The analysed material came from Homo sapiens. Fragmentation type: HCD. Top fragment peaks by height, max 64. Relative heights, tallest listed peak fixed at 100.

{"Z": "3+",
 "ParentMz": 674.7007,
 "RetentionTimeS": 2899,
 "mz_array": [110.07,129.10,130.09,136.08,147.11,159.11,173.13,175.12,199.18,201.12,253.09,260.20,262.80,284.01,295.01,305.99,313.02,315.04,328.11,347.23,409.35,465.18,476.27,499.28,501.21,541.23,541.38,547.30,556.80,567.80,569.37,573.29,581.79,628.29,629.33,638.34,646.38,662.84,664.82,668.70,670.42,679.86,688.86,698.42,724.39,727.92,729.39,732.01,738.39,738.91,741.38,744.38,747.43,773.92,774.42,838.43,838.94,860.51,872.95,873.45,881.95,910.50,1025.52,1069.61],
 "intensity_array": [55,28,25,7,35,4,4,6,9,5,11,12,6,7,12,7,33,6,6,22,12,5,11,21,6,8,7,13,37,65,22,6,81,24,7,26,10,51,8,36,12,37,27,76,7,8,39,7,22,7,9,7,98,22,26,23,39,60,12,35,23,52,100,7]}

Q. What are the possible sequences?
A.
  RLLSVEPDDHLTVAESLK | 99%

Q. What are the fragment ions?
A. 110.07 -> imm H; 129.10 -> y1-H2O; 130.09 -> y1-NH3; 147.11 -> y1; 173.13 -> internal LS-CO; 201.12 -> internal LS; 253.09 -> internal DH; 260.20 -> y2; 328.11 -> internal PDD; 347.23 -> y3; 476.27 -> y4; 499.28 -> y9^2; 541.38 -> a5; 547.30 -> y5; 556.80 -> y10^2; 569.37 -> b5; 573.29 -> b10-NH3^2; 581.79 -> b10^2; 629.33 -> b11-H2O^2; 638.34 -> b11^2; 646.38 -> y6; 662.84 -> y12^2; 668.70 -> precursor-H2O^3; 670.42 -> a6; 679.86 -> b12-H2O^2; 688.86 -> b12^2; 698.42 -> b6; 729.39 -> b13-H2O^2; 738.39 -> b13^2; 747.43 -> y7; 773.92 -> b14^2; 774.42 -> b14^2 isotope; 838.43 -> b15^2; 860.51 -> y8; 872.95 -> b16-H2O^2; 873.45 -> b16-NH3^2; 881.95 -> b16^2; 910.50 -> b8; 1025.52 -> b9

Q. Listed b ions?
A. b5, b6, b8, b9, b10, b11, b12, b13, b14, b15 and b16.

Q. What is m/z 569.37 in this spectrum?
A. It is b5 at m/z 569.37: the first 5 residues (RLLSV), charge 1+.

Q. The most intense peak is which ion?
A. The peak at m/z 1025.52 is b9: the first 9 residues (RLLSVEPDD), charge 1+.

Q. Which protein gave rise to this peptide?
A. RCC1 and BTB domain-containing protein 2 (RCBTB2, O95199), residues 368 to 385.